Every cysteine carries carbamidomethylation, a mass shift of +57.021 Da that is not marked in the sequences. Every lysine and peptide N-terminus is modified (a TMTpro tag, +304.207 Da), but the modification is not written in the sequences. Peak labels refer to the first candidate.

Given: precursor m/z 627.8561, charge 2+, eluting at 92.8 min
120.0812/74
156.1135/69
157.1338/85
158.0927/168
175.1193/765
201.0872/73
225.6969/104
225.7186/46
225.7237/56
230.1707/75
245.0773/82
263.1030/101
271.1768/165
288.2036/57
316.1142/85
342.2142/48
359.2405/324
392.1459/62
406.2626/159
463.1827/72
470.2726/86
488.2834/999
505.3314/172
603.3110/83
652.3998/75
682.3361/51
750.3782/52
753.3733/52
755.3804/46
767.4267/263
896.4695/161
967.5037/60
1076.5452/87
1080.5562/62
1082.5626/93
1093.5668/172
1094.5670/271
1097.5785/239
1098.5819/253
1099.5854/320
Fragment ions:
m/z 175.1193: y1
m/z 288.2036: y2
m/z 359.2405: y3
m/z 488.2834: y4
m/z 603.3110: y5
m/z 750.3782: y6
m/z 406.2626: b1
m/z 505.3314: b2
m/z 652.3998: b3
m/z 767.4267: b4
m/z 896.4695: b5
m/z 967.5037: b6
m/z 158.0927: y1-NH3
m/z 271.1768: y2-NH3
m/z 342.2142: y3-NH3
m/z 470.2726: y4-H2O
m/z 201.0872: internal EA
m/z 245.0773: internal DE
m/z 263.1030: internal FD
m/z 316.1142: internal DEA
m/z 392.1459: internal FDE
m/z 463.1827: internal FDEA
m/z 120.0812: imm(F)
Hits:
1) TVFDEAIR (prob. 99%)
Modified residues: only the fixed ones
Formula: C50[13C]7H92N12[15N]2O17
Error: +2.9 ppm
Matched intensity: 67%
Order not fixed by the main ion series: none

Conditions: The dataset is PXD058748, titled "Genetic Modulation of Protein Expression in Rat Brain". The sample is from Rattus norvegicus. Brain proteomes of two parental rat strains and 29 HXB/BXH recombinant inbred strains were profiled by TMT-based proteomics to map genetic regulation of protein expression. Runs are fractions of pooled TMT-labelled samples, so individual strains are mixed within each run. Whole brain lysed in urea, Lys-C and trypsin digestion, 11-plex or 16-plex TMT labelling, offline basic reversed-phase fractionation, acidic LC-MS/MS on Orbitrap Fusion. Sample details: material: whole brain. Digestion enzyme: trypsin. Tandem mass spectra were obtained on Orbitrap Fusion by means of HCD fragmentation.